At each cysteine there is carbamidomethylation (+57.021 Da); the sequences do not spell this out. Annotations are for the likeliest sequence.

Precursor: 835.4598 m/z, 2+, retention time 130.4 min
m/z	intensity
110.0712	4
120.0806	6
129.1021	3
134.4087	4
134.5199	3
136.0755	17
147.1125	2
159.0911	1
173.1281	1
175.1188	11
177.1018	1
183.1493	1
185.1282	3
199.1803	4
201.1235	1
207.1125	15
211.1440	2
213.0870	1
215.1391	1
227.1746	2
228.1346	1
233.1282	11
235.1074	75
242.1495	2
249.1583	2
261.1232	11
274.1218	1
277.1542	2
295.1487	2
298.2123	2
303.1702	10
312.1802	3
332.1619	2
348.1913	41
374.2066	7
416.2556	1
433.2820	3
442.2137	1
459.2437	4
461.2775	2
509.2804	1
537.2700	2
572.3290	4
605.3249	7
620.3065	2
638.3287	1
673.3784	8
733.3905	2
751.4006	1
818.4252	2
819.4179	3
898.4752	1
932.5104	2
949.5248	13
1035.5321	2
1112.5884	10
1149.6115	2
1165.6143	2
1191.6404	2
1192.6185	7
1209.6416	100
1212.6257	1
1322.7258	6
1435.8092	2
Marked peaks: y1 at 175.1188, y2 at 312.1802, y3 at 459.2437, y4 at 572.3290, y5 at 673.3784, y7 at 949.5248, y8 at 1112.5884, y9 at 1209.6416, y9++ at 605.3249, y10 at 1322.7258, y11 at 1435.8092, b2 at 235.1074, b3 at 348.1913, b4 at 461.2775, y2-NH3 at 295.1487, y6-H2O at 818.4252, y6-NH3 at 819.4179, y9-H2O at 1191.6404, y9-NH3 at 1192.6185, a2 at 207.1125, a4 at 433.2820, internal LP-CO at 183.1493, internal AL at 185.1282, internal LL-CO at 199.1803, internal LP at 211.1440, internal TL at 215.1391, internal LL at 227.1746, internal PY-CO at 233.1282, internal YL-CO at 249.1583, internal PY at 261.1232, internal YL at 277.1542, internal ALL at 298.2123, internal LPY at 374.2066, internal PYLY at 537.2700, internal PYLYTL at 751.4006, H immonium at 110.0712, F immonium at 120.0806, Y immonium at 136.0755
Shortlist:
  YALLPYLYTLFHR 0.99
Mods: none
Elemental formula: C84H120N18O18
Explained intensity: 88%
Bond coverage: 10 of 12

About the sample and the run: Origin (species): Mus musculus. The proteins were cleaved with trypsin. MS instrument: Orbitrap Exploris 480 | fragmentation: HCD.